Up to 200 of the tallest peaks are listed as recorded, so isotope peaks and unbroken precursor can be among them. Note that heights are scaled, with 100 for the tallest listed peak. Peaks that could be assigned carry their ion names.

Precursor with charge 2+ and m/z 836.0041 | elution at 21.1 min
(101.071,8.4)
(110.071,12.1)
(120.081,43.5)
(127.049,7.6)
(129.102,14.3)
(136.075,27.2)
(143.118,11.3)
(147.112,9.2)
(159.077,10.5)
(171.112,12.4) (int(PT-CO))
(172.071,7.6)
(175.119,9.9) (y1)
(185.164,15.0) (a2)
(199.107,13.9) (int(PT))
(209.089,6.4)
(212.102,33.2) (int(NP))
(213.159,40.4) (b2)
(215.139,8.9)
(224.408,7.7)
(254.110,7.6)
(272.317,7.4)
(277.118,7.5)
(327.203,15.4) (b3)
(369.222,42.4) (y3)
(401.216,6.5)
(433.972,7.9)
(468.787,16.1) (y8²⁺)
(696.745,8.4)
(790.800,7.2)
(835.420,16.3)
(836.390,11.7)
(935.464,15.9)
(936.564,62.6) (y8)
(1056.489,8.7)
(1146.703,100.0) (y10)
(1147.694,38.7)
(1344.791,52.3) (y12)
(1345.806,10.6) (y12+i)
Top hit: VLNPTPLPMILIPPR (probable)
Calculated mass: 1669.9953 Da
Precursor mass error: -1.0 ppm
Share of listed intensity explained: 57%
Bonds covered: 6 of 14
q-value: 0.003
Observed mass: 1669.994 Da
Stretches of unproven order: V1-L2, P4-T5, P6-L7, P8-I12

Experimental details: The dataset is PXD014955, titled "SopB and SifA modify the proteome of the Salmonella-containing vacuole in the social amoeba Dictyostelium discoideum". Species listed for the study: Dictyostelium discoideum and Salmonella enterica subsp. enterica serovar Typhimurium str. 14028S. Conditions of this sample: fraction: gel slice 3. enzyme=trypsin. Data were collected with HCD fragmentation on Q Exactive.